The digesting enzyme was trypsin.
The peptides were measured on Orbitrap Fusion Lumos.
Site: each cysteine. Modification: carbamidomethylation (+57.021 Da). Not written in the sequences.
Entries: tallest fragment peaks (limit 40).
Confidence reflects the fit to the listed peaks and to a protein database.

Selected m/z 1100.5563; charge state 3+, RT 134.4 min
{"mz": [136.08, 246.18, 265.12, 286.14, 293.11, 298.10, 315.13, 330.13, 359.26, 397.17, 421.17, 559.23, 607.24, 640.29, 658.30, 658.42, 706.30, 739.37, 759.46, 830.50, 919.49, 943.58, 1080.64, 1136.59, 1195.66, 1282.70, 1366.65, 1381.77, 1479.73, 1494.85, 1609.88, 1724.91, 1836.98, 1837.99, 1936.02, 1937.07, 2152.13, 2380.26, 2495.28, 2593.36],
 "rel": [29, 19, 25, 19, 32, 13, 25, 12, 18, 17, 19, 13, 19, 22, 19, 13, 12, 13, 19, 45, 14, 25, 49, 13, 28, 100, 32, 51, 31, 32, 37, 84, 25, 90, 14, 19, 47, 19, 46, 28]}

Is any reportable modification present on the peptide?
No modification to report.

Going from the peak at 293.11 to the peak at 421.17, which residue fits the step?
That is a gap of 128.06, so it matches glutamine (Q) (residue mass 128.06).

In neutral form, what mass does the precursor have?
3298.647 Da, the result of (m/z minus 1.00728) times 3.

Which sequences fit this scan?
  YEQGEVVDDINTVIDDLVSDHIATGELLVK, very high

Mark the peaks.
136.08: immonium Y, 246.18: y2+, 265.12: a2+, 286.14: int(GEV), 293.11: b2+, 315.13: int(EQG), 330.13: int(VDD), 359.26: y3+, 421.17: b3+, 607.24: b5+, 658.42: y6+, 706.30: b6+, 759.46: y7+, 830.50: y8+, 919.49: y17++, 943.58: y9+, 1080.64: y10+, 1195.66: y11+, 1282.70: y12+, 1381.77: y13+, 1494.85: y14+, 1609.88: y15+, 1724.91: y16+, 1837.99: y17+, 1937.07: y18+, 2152.13: y20+, 2380.26: y22+, 2495.28: y23+

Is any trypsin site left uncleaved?
Zero missed sites.